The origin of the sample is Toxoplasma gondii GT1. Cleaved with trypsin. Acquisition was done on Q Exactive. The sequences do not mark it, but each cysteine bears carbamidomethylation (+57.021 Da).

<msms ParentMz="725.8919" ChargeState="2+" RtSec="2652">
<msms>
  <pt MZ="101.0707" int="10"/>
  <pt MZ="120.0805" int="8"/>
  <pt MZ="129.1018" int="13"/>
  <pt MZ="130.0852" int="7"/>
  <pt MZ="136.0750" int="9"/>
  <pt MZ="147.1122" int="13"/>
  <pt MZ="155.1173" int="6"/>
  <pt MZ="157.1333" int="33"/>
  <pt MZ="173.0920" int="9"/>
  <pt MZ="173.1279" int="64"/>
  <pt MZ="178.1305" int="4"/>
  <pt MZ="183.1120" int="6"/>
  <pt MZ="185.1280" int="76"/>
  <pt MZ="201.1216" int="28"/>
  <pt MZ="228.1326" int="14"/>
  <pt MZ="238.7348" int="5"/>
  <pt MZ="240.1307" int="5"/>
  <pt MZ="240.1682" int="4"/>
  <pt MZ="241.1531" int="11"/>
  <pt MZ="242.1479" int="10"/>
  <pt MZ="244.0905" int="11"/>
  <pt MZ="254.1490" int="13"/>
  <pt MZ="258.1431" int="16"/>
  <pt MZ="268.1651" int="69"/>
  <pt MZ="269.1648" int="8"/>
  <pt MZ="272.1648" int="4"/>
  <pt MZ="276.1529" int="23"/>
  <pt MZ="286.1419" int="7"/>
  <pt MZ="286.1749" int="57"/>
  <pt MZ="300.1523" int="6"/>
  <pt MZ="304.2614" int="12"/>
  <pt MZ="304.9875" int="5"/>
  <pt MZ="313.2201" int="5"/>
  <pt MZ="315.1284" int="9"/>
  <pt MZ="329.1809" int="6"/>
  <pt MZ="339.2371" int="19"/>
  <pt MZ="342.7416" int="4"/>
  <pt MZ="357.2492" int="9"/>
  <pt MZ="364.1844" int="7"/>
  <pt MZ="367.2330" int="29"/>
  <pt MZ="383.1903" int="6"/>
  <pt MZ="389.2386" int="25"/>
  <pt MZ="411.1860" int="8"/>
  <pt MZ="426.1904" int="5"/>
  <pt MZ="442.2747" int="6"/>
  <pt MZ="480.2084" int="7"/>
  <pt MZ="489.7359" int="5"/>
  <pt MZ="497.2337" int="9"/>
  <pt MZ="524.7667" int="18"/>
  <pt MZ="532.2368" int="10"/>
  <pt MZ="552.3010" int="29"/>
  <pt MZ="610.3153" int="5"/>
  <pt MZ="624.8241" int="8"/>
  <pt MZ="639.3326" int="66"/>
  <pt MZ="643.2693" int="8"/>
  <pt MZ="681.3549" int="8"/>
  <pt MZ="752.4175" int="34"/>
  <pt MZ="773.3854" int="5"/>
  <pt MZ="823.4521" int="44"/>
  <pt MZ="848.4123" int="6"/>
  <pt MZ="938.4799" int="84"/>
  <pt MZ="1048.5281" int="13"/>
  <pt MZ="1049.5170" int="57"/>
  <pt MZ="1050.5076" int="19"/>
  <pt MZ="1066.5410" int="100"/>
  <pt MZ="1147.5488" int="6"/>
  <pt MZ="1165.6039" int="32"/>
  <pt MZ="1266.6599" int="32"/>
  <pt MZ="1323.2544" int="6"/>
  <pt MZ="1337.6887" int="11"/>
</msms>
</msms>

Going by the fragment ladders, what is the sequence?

Precursor at m/z 725.8919 and 2+, hence neutral mass 1449.769 Da.

y series from the C-terminal end, starting value H2O + H+ (19.018):
y1 147.1122: +128.0944 = K
y2 276.1529: +129.0407 = E
y3 389.2386: +113.0857 = L/I
y4 552.3010: +163.0624 = Y
y5 639.3326: +87.0316 = S
y6 752.4175: +113.0849 = L/I
y7 823.4521: +71.0346 = A
y8 938.4799: +115.0278 = D
y9 1066.5410: +128.0611 = Q
y10 1165.6039: +99.0629 = V
y11 1266.6599: +101.0560 = T
y12 1337.6887: +71.0288 = A
Final y -> MH+: 113.09 = L/I

The b ladder begins at 1.007 (a proton) and is read from the N-terminus:
b2 185.1280: +184.1207 = possibly A + L/I (order not shown)
b3 286.1749: +101.0469 = T

The match is the peptide IATVQDALSYIEK. Its calculated mass is 1449.772 Da. These steps cannot tell L from I.

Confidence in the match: very strong
Peaks accounted for: {"Q immonium": 101.0707, "y1-H2O": 129.1018, "y1-NH3": 130.0852, "Y immonium": 136.0750, "y1": 147.1122, "a2": 157.1333, "int. AT": 173.0920, "int. TV-CO": 173.1279, "int. TV-H2O": 183.1120, "b2": 185.1280, "int. TV": 201.1216, "int. VQ": 228.1326, "int. QD": 244.0905, "y2-H2O": 258.1431, "b3-H2O": 268.1651, "y2": 276.1529, "b3": 286.1749, "int. DAL": 300.1523, "int. QDA": 315.1284, "int. TVQ": 329.1809, "int. LSY": 364.1844, "b4-H2O": 367.2330, "y3": 389.2386, "y9-H2O^2+": 524.7667, "y4": 552.3010, "b6-H2O": 610.3153, "y11-H2O^2+": 624.8241, "y5": 639.3326, "b7-H2O": 681.3549, "y6": 752.4175, "y7": 823.4521, "y8": 938.4799, "y9-H2O": 1048.5281, "y9-NH3": 1049.5170, "y9": 1066.5410, "y10": 1165.6039, "y11": 1266.6599, "y12": 1337.6887}